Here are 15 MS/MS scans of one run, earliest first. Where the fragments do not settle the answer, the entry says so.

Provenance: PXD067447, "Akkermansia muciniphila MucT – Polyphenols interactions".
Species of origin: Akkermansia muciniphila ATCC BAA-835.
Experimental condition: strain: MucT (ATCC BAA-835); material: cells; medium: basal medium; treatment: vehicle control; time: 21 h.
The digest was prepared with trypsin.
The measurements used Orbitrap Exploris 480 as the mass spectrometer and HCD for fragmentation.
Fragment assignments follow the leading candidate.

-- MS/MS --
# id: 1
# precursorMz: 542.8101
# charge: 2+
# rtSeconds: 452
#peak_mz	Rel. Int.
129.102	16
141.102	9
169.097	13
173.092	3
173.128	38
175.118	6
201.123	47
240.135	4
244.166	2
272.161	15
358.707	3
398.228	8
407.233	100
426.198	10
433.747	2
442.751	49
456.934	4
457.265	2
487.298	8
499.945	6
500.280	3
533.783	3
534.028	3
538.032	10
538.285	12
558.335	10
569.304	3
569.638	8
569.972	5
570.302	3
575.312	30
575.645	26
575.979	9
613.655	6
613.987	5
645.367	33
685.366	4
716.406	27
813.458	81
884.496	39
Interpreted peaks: y1-H2O (129.102), AP-CO internal (141.102), AP internal (169.097), a2 (173.128), b2 (201.123), APA internal (240.135), y2 (244.166), b3 (272.161), y7++ (358.707), y8-H2O++ (398.228), y8++ (407.233), y9-H2O++ (433.747), y9++ (442.751), y4 (487.298), y5 (558.335), PASASR internal (570.302), y6 (645.367), y7 (716.406), y8 (813.458), y9 (884.496)
Putative peptide: TVAPASASRPK (almost certain)
Modified residues: none
Elemental formula: C46H81N15O15
Protein match: DUF4398 domain-containing protein (Amuc_1904, B2UNK2)
Organism: Akkermansia muciniphila

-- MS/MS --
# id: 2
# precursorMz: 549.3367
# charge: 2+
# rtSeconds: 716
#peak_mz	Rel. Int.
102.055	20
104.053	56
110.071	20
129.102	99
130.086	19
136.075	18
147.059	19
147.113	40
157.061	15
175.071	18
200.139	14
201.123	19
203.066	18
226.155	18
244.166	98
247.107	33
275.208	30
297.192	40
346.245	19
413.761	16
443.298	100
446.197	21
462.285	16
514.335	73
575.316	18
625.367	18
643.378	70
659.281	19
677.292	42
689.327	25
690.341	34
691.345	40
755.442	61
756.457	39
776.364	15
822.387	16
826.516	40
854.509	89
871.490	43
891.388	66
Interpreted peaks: imm(E) (102.055), y1-H2O (129.102), y1-NH3 (130.086), y1 (147.113), y2-H2O (226.155), y2 (244.166), b6 (755.442), a7 (826.516), b7 (854.509)
Putative peptide: LRDKLEVPK (highly likely)
Modified residues: none
Elemental formula: C49H88N14O14
Protein match: Leucine--tRNA ligase (leuS, B2UM29)
Organism: Akkermansia muciniphila

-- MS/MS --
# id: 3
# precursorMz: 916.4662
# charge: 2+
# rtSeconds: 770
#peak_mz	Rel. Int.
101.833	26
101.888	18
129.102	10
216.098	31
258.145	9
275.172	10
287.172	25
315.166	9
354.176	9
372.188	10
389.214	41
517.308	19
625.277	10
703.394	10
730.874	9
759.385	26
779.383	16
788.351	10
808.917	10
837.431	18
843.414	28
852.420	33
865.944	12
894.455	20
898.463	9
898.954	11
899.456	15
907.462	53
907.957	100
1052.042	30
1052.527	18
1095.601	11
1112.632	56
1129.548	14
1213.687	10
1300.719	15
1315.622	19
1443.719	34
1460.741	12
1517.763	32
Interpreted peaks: y1-H2O (129.102), b3 (216.098), y2-NH3 (258.145), y2 (275.172), a4 (287.172), b4 (315.166), b5-H2O (354.176), b5 (372.188), y3 (389.214), y4 (517.308), y5 (703.394), y13++ (730.874), y14++ (759.385), b16++ (779.383), y15++ (808.917), y16++ (837.431), b17++ (843.414), y17++ (865.944), prec-H2O++ (907.462), prec-NH3++ (907.957), y9-NH3 (1095.601), y9 (1112.632), b13 (1129.548), y10 (1213.687), y11 (1300.719), b14 (1315.622), b15 (1443.719), y13 (1460.741), y14 (1517.763)
Putative peptide: TGGVGGCSTPGRVWKNQK (almost certain)
Modified residues: none
Elemental formula: C77H126N26O24S
Protein match: Large ribosomal subunit protein uL3 (rplC, B2UMU0)
Organism: Akkermansia muciniphila

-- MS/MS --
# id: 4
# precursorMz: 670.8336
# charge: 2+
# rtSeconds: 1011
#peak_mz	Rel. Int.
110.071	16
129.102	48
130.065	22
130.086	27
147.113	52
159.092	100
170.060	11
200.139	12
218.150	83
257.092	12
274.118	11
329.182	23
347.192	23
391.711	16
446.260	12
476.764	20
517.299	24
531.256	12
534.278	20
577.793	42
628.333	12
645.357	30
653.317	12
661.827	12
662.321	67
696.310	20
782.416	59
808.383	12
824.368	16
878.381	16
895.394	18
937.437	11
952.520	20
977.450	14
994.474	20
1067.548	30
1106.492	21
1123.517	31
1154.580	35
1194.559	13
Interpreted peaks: imm(H) (110.071), y1-H2O (129.102), y1-NH3 (130.086), y1 (147.113), imm(W) (159.092), y2-H2O (200.139), y2 (218.150), b2 (274.118), y3-H2O (329.182), y3 (347.192), y7++ (391.711), y4 (446.260), y9++ (476.764), y5 (517.299), y10++ (534.278), y11++ (577.793), y6-NH3 (628.333), y6 (645.357), prec-H2O++ (661.827), prec-NH3++ (662.321), b6 (696.310), y7 (782.416), b7 (824.368), b8-NH3 (878.381), y9 (952.520), b9-NH3 (977.450), b9 (994.474), y10 (1067.548), b10-NH3 (1106.492), b10 (1123.517), y11 (1154.580), b11 (1194.559)
Putative peptide: WSDGLHQAVEAK (almost certain)
Modified residues: none
Elemental formula: C59H89N17O19
Protein match: Protein translocase subunit SecA (secA, B2UPV6)
Organism: Akkermansia muciniphila

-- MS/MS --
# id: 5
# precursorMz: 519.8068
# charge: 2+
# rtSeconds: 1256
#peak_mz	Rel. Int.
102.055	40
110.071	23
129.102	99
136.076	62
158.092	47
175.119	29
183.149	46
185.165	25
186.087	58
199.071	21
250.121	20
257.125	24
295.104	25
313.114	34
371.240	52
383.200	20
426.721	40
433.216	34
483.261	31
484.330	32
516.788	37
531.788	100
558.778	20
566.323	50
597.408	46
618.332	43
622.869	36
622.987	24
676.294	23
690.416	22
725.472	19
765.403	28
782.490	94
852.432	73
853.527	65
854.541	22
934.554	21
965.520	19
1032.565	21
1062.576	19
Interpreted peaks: a2 (158.092), y1 (175.119), b2 (186.087), b3 (257.125), y3 (371.240), y4 (484.330), y5 (597.408), y6 (725.472), y7 (782.490), y8 (853.527)
Putative peptide: NAAGQIIPVR (almost certain)
Modified residues: none
Elemental formula: C45H79N15O13
Protein match: Coagulation factor 5/8 type domain protein (Amuc_0803, B2UQA1)
Organism: Akkermansia muciniphila
Likely also present: ESNYPLSFGKGSNR, charge 3, m/z 519.26; its peaks: y4 (433.216), y6 (618.332), y7 (765.403), y8 (852.432), y9 (965.520), y10 (1062.576)

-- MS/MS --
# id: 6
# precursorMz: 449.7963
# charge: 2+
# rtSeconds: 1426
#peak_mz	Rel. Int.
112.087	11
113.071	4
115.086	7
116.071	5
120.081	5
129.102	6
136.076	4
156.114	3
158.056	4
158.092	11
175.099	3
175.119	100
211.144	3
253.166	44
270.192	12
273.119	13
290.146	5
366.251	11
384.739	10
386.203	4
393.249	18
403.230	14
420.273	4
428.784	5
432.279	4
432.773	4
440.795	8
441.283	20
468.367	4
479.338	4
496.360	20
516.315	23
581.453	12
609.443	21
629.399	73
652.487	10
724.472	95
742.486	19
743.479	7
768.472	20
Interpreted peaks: imm(R-NH3) (112.087), y1-NH3 (158.092), y1 (175.119), b2-NH3 (253.166), b2 (270.192), y2-NH3 (273.119), y2 (290.146), b3-NH3 (366.251), y6-NH3++ (384.739), y3-NH3 (386.203), y6++ (393.249), y3 (403.230), prec-H2O++ (440.795), prec-NH3++ (441.283), a4 (468.367), b4-NH3 (479.338), b4 (496.360), y4 (516.315), a5 (581.453), b5 (609.443), y5 (629.399), b6 (724.472), y6-NH3 (768.472)
Putative peptide: LRLLIDR (about even); LRLLLDR (about even)
These differ only by I and L, which have the same mass.

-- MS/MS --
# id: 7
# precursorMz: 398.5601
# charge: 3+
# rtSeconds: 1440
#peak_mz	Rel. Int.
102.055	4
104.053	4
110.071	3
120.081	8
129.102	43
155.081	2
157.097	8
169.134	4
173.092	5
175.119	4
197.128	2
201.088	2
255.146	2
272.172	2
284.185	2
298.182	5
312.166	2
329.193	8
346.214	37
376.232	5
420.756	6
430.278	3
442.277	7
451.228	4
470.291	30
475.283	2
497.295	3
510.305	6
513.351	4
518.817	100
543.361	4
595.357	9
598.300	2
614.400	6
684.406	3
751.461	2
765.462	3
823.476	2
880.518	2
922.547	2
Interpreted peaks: imm(E) (102.055), imm(H) (110.071), a2 (173.092), y1 (175.119), b2 (201.088), y7++ (376.232), y4 (430.278), y9++ (497.295), y5 (543.361), y6 (614.400), y7 (751.461)
Putative peptide: AELEHALALAR (highly likely)
Modified residues: none
Elemental formula: C52H88N16O16
Protein match: GreA/GreB family elongation factor (Amuc_0531, B2UNZ9)
Organism: Akkermansia muciniphila

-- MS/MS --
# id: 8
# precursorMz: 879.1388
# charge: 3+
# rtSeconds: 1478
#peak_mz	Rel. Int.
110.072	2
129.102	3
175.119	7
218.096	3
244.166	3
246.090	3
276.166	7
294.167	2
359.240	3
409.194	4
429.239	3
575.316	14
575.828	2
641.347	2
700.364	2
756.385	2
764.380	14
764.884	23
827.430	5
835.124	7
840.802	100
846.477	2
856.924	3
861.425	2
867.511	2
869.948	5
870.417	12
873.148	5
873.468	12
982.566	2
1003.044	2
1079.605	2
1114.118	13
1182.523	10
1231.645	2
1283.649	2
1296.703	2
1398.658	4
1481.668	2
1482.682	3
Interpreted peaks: imm(H) (110.072), y1 (175.119), b3 (409.194), y7++ (429.239), b10++ (575.828), b11++ (641.347), y15++ (827.430), y22+++ (840.802), prec-NH3+++ (873.468), b8 (982.566), b9 (1079.605), y20++ (1114.118)
Putative peptide: DHRPLLLHPAMPASIEINNRGQR (highly likely)
Modified residues: none
Elemental formula: C113H187N39O32S
Protein match: DUF4340 domain-containing protein (Amuc_0006, B2UL64)
Organism: Akkermansia muciniphila

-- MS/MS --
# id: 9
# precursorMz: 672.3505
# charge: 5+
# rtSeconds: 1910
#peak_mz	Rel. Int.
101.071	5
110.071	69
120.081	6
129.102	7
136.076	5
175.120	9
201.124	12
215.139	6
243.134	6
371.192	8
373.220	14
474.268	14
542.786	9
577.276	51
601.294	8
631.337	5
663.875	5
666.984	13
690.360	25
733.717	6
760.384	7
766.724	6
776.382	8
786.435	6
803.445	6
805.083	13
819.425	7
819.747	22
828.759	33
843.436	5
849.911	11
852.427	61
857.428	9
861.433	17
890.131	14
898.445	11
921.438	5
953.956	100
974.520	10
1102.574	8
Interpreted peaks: imm(H) (110.071), y1 (175.120), TV internal (201.124), y3 (373.220), y4 (474.268), y5 (577.276), y6 (690.360), b21+++ (733.717), b22+++ (766.724), y7 (803.445), b23+++ (805.083), b24+++ (828.759), b25+++ (852.427), b26+++ (890.131)
Putative peptide: RPGSEAVHGIKTVSDVEELGHVDAALLCTPTR (highly likely)
Modified residues: none
Elemental formula: C143H237N43O48S
Protein match: Meso-diaminopimelate D-dehydrogenase (Amuc_0581, B2UPE1)
Organism: Akkermansia muciniphila
Likely also present: LEQLTEDLLDR, charge 2, m/z 672.86; its peaks: b2 (243.134), b3 (371.192), y6 (760.384), y7 (861.433), y8 (974.520), y9 (1102.574)

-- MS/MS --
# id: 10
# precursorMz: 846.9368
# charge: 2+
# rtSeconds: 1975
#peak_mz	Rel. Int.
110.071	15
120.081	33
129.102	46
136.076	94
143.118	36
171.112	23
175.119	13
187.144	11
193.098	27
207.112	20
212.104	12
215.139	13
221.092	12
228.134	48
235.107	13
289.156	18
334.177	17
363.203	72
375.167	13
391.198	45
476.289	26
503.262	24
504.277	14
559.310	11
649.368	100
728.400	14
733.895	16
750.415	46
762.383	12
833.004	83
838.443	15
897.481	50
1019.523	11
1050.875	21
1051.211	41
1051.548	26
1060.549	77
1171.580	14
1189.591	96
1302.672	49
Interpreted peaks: imm(F) (120.081), y1-H2O (129.102), imm(Y) (136.076), a2 (143.118), b2 (171.112), GY-CO internal (193.098), PN internal (212.104), GY internal (221.092), b3 (228.134), LGY internal (334.177), a4 (363.203), PNY internal (375.167), b4 (391.198), a5 (476.289), PNYK internal (503.262), b5 (504.277), y5 (649.368), y6 (750.415), y7 (897.481), y8 (1060.549), y9-H2O (1171.580), y9 (1189.591), y10 (1302.672)
Putative peptide: GLGYIEYFTPNYKK (almost certain)
Modified residues: none
Elemental formula: C82H117N17O22
Protein match: Putative lipoprotein (Amuc_2001, B2UP41)
Organism: Akkermansia muciniphila

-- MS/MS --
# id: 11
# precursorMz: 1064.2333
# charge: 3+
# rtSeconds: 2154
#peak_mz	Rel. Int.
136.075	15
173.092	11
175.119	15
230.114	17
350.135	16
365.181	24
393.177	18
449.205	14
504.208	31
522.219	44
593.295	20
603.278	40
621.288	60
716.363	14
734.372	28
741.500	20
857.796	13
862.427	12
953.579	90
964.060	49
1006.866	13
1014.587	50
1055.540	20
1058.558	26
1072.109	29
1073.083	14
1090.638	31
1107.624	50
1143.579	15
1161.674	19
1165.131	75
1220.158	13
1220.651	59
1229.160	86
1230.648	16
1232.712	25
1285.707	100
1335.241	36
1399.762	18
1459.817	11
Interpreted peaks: imm(Y) (136.075), b2 (173.092), y1 (175.119), b3 (230.114), GYE internal (350.135), a4 (365.181), b4 (393.177), GYEV internal (449.205), b5-H2O (504.208), b5 (522.219), a6 (593.295), b6-H2O (603.278), b6 (621.288), b7-H2O (716.363), b7 (734.372), y7 (741.500), b8 (862.427), y9 (953.579), y18++ (964.060), y28+++ (1006.866), y19++ (1014.587), prec-NH3+++ (1058.558), y10 (1090.638), y21++ (1107.624), y11 (1161.674), y22++ (1165.131), y23-H2O++ (1220.158), y23-NH3++ (1220.651), y23++ (1229.160), y12 (1232.712), y24++ (1285.707), y25++ (1335.241), y26++ (1399.762)
Putative peptide: TAGYEVIQDADTPLEKQVAAHPDAVALIVR (almost certain)
Modified residues: none
Elemental formula: C141H228N38O46
Protein match: D-3-phosphoglycerate dehydrogenase (Amuc_0705, B2UQ07)
Organism: Akkermansia muciniphila

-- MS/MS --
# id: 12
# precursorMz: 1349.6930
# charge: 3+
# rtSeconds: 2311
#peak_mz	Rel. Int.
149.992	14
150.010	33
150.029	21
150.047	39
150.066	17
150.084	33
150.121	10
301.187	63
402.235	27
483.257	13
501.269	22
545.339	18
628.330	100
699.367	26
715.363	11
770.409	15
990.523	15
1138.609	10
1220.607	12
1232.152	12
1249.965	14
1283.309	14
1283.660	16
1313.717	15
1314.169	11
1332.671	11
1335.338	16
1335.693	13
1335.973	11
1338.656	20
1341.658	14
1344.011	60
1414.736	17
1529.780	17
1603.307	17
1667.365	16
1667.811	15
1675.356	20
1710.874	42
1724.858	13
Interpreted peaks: y3 (301.187), y4 (402.235), b5-H2O (483.257), b5 (501.269), y6 (628.330), y7 (699.367), b7 (715.363), y8 (770.409), b9 (990.523), b11 (1220.607), prec-NH3+++ (1344.011)
Putative peptide: SLTQAVDKFTESDNEATQTAAANLKKNLSSLAAPETPGK (about even)

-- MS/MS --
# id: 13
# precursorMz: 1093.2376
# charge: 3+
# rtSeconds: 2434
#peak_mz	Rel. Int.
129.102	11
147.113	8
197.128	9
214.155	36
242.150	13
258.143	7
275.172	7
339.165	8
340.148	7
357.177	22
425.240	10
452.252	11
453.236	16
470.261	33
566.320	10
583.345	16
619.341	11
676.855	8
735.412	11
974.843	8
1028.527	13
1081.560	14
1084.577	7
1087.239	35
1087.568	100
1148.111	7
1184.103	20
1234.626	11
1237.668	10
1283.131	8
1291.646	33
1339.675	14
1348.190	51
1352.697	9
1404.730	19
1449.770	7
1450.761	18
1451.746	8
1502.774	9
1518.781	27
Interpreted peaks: y1-H2O (129.102), y1 (147.113), PV internal (197.128), a2 (214.155), b2 (242.150), y2-NH3 (258.143), y2 (275.172), b3-H2O (339.165), b3-NH3 (340.148), b3 (357.177), b4-H2O (452.252), b4-NH3 (453.236), b4 (470.261), b5-NH3 (566.320), b5 (583.345), y10++ (619.341), y11++ (676.855), y17++ (1028.527), prec-H2O+++ (1087.239), prec-NH3+++ (1087.568), y20++ (1184.103), y21++ (1234.626), y10 (1237.668), y22-NH3++ (1283.131), y22++ (1291.646), y23-NH3++ (1339.675), y23++ (1348.190), y11 (1352.697), y24++ (1404.730), y26++ (1518.781)
Putative peptide: QIDLIINTPVDRTSMIDDSFIRMQSIQK (highly likely)
Modified residues: none
Elemental formula: C141H237N39O46S2

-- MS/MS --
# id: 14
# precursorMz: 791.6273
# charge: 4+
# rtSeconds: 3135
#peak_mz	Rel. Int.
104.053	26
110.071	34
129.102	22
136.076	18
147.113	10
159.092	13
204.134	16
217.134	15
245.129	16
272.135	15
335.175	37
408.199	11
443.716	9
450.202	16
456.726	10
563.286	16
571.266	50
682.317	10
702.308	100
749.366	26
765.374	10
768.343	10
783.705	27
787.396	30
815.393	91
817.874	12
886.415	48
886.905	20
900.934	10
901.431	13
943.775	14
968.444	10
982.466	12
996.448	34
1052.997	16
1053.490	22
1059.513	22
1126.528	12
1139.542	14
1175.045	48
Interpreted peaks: imm(M) (104.053), imm(H) (110.071), y1-H2O (129.102), imm(Y) (136.076), y1 (147.113), imm(W) (159.092), y2 (204.134), PF-CO internal (217.134), PF internal (245.129), b2 (272.135), y3 (335.175), b7++ (408.199), y7++ (443.716), y4 (450.202), b8++ (456.726), y5 (563.286), b5 (571.266), y10++ (682.317), b6 (702.308), y6 (749.366), b13++ (765.374), y12++ (768.343), y19+++ (783.705), a7 (787.396), b7 (815.393), y13++ (817.874), b16++ (900.934), b16++ isotope (901.431), b23+++ (943.775), b17++ (982.466), y16++ (996.448), y17++ (1052.997), y17++ isotope (1053.490), b9 (1059.513), y18++ (1126.528), b19++ (1139.542), y19++ (1175.045)
Putative peptide: RDPMAMLPFIGYHVGDYWQHWLDMGK (almost certain)
Modified residues: none
Elemental formula: C147H207N37O36S3
Protein match: Phosphoenolpyruvate carboxykinase [GTP] (pckG, B2URF0)
Organism: Akkermansia muciniphila

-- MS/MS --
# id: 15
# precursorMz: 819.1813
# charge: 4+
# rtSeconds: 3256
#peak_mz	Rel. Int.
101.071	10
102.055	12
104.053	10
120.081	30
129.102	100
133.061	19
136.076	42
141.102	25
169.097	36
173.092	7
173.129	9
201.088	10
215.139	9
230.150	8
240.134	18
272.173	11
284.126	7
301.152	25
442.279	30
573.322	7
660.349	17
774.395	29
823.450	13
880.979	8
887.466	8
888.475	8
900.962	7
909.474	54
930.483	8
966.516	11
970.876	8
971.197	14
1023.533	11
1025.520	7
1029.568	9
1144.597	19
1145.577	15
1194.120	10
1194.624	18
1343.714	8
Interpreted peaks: a1 (102.055), imm(M) (104.053), imm(F) (120.081), imm(Y) (136.076), PA-CO internal (141.102), PA internal (169.097), a2 (173.092), b2 (201.088), y4 (442.279), y5 (573.322), y6 (660.349), y7 (774.395), y15++ (823.450), y8 (887.466), y8 isotope (888.475), y17-NH3++ (900.962), y17++ (909.474), y27+++ (970.876), b9 (1029.568), b21++ (1144.597), b22++ (1194.120), b22++ isotope (1194.624), b12 (1343.714)
Putative peptide: EAYPLRSIVEANIGDVGRFAEVLNSMPAVR (highly likely)
Modified residues: none
Elemental formula: C144H233N41O44S
Protein match: GreA/GreB family elongation factor (Amuc_0531, B2UNZ9)
Organism: Akkermansia muciniphila